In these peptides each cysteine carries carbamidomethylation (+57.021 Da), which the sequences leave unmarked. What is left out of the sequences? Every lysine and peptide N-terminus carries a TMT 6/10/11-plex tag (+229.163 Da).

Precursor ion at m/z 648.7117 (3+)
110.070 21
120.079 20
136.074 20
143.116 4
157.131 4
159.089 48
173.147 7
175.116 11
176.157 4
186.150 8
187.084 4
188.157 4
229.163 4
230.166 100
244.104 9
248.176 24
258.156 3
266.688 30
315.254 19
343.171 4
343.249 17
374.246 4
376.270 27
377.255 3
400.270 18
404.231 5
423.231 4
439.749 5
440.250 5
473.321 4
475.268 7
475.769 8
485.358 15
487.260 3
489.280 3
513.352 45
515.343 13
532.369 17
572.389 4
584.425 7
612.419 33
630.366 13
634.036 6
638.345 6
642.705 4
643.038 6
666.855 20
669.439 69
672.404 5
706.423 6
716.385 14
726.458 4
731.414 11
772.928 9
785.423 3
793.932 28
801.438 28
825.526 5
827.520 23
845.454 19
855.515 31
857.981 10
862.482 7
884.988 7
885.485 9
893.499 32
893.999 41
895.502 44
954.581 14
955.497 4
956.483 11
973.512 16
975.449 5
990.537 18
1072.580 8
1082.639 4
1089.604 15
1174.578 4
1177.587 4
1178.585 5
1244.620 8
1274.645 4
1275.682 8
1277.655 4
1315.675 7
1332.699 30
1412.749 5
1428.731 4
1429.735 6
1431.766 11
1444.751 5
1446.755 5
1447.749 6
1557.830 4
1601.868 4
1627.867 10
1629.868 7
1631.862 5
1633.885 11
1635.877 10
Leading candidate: LLNVWQVRSENK
Est. probability: 80%
Next best: LLNVWVQRSENK (10%)
Precursor neutral mass: 1943.113 Da
What each peak is for the first candidate:
ion	m/z
y1	376.27
y5	862.48
y7	1089.60
y8	1275.68
y8^2+	638.35
y11	1601.87
y11^2+	801.44
b1	343.25
b4	669.44
b5	855.52
b7	1082.64
y5-17	845.45
y5-17^2+	423.23
y7-17	1072.58
a1	315.25
a5	827.52
prec-18^3+	642.71
prec-17^3+	643.04
immonium W	159.09
tag ion	230.17

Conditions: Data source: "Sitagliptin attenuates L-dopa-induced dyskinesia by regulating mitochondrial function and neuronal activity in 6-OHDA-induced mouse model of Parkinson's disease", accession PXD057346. Sample source (organism): Mus musculus. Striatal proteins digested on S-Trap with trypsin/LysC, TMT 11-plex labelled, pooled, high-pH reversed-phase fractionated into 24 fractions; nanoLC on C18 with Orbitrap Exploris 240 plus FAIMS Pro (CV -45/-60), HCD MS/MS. Experimental condition: run type: fraction series; material: striatum; mixed conditions: vehicle + L-dopa and sitagliptin + L-dopa; fraction: fraction 07. Enzyme used for proteolysis: trypsin. Instrument: Orbitrap Exploris 240; fragmentation: HCD.